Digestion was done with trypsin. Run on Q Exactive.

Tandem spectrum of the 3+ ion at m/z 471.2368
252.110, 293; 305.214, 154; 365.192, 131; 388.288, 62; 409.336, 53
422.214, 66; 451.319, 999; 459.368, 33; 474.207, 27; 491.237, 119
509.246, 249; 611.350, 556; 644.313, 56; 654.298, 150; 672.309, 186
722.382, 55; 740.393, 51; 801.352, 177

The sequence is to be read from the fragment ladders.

For the precursor at m/z 471.2368 in charge state 3+, the neutral mass is 1410.689 Da.

From the C-terminus, the y series, with water plus one proton (19.018) as its origin:
y1 451.319: +432.301 = K(+304.21)
y2 611.350: +160.031 = C(+57.02)
y3 740.393: +129.043 = E
End of the y ladder to MH+: 671.30 = a gap that this step does not resolve

Reading the b ions from the N-terminus, with a proton (1.007) as the start:
b2 252.110: +251.103 = possibly H + N (order not shown)
b3 365.192: +113.082 = L/I
b4 422.214: +57.022 = G
b5 509.246: +87.032 = S
b6 672.309: +163.063 = Y
b7 801.352: +129.043 = E
Gap between the last b ion and the whole peptide (MH+, less water): 592.33 = possibly C(+57.02) + K(+304.21) (order not shown)

These steps get as far as <gap 251.103>LGSYEC[Carbamidomethyl]K[TMTpro], leaving the gaps open. Each L may be isoleucine.

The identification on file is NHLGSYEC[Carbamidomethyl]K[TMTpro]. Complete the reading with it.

NH accounts for the 251.103 gap (calc. 251.102).
Calculated mass 1410.689 Da; observed 1410.689 Da.

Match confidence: 98%
Fragment assignments:
b(2)+: 252.110
cleaved tag: 305.214
b(3)+: 365.192
b(4)+: 422.214
y(1)+: 451.319
b(5)-H2O+: 491.237
b(5)+: 509.246
y(2)+: 611.350
a(6)+: 644.313
b(6)-H2O+: 654.298
b(6)+: 672.309
y(3)-H2O+: 722.382
y(3)+: 740.393
b(7)+: 801.352